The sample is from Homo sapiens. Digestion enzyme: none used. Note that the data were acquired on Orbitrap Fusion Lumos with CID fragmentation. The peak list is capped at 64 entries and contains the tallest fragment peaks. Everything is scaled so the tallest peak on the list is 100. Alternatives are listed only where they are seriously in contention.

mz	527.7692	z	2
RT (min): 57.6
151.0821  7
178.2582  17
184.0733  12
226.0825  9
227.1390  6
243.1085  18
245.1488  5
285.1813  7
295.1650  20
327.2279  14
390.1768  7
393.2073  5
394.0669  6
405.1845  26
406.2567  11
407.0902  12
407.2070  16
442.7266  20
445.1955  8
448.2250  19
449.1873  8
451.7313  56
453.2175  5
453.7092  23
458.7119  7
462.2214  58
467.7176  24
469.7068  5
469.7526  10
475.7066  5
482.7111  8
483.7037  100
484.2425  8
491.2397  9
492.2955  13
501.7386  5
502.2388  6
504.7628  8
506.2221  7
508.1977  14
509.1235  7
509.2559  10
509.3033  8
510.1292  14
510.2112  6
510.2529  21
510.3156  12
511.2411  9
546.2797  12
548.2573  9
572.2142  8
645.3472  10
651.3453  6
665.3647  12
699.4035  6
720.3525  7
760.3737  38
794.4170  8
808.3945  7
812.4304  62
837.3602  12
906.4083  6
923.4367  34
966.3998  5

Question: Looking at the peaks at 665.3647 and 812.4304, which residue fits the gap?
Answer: The step is 147.0657; phenylalanine (F) has residue mass 147.0684 and matches it.

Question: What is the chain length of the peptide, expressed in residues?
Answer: Peptide length = 8 residues.

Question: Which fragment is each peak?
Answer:
| m/z | ion |
|---|---|
| 295.1650 | y2 +YI |
| 509.2559 | y4 +VD |
| 665.3647 | y5 +R |
| 812.4304 | y6 +F |
| 243.1085 | b2 +NQ |
| 390.1768 | b3 +F |
| 546.2797 | b4 +R |
| 645.3472 | b5 +V |
| 760.3737 | b6 +D |
| 923.4367 | b7 +Y |
| 462.2214 | b7²⁺ |
| 794.4170 | y6-H2O |
| 226.0825 | b2-NH3 |
| 906.4083 | b7-NH3 |
| 453.2175 | b7-H2O²⁺ |
| 453.7092 | b7-NH3²⁺ |

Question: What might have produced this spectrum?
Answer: NQFRVDYI
Probability correct: 0.99